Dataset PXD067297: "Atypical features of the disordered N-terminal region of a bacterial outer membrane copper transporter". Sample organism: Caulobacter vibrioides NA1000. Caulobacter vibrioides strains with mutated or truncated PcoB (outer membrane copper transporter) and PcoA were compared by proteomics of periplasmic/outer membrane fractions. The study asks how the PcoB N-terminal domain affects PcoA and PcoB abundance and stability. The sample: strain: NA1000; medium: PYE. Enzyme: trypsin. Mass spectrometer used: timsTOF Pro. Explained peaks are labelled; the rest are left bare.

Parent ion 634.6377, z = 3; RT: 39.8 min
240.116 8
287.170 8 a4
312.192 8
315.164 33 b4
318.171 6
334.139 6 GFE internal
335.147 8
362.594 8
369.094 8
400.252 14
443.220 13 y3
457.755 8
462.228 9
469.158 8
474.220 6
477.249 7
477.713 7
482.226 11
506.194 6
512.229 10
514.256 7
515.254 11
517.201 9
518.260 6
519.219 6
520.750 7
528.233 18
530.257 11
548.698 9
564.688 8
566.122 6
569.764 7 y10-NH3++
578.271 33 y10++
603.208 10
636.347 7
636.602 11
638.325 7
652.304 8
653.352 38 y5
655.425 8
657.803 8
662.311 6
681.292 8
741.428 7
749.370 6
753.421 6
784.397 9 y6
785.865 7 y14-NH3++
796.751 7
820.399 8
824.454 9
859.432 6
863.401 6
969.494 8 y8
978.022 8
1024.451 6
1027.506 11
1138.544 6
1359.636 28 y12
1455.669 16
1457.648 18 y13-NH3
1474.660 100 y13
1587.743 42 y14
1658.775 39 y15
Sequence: SGVAIN(+0.98)GFEGGQMPLHMR, strong
PTMs: deamidation on N6
Molecular formula: C81H128N24O25S2
Monoisotopic mass: 1900.8924 Da
Precursor mass error: -0.6 ppm
Explained intensity: 49%
Cleavages seen: 9 of 17
Order not fixed by the main ion series: S1-V3, G7-F8, E9-G10, G11-Q12, P14-L15, H16-R18